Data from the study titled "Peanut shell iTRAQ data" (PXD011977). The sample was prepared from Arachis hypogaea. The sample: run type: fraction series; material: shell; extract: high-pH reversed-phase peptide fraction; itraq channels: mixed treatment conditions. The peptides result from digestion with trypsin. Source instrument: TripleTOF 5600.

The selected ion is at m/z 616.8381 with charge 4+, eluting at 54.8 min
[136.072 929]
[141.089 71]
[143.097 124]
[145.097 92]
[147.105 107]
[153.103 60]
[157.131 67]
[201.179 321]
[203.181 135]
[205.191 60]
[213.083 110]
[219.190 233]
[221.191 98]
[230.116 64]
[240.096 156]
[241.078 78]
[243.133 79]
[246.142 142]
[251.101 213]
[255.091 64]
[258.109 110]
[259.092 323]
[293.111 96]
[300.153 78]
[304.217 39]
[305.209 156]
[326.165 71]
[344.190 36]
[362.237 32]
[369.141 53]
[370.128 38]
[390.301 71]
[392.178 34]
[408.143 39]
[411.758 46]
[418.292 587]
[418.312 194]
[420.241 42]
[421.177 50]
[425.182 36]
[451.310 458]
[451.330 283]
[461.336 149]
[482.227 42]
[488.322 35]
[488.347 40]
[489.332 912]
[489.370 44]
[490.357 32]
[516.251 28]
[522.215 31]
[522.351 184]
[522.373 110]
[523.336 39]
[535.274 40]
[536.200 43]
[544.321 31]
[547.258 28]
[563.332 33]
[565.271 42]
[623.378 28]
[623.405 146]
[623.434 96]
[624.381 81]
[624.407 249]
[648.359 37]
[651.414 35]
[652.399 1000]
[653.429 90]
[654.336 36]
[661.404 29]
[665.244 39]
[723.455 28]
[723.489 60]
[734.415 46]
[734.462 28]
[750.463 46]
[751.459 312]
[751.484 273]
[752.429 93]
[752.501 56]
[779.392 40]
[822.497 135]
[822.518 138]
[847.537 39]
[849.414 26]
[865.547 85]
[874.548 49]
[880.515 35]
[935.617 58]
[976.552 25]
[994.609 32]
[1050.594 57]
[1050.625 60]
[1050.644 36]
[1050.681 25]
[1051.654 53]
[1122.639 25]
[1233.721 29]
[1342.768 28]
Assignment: (+304.21)-LAYVALDYEQELETAK(+304.21) (confidence 99%)
Calculated mass: 2463.3358 Da | Bonds covered: 10 of 15 | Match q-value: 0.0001 | Residues the ladder does not order: L6-D7, Y8-E9, Q10-E13
Assigned peaks:
mz,ion
300.15,int. ALD
305.21,tag ion
390.30,a1
392.18,int. LDY
418.29,b1
451.31,y1
461.34,a2
489.33,b2
522.35,y2
623.41,y3
624.41,a3
652.40,b3
751.46,b4
822.50,b5
976.55,y6-H2O
1050.63,b7
1122.64,y7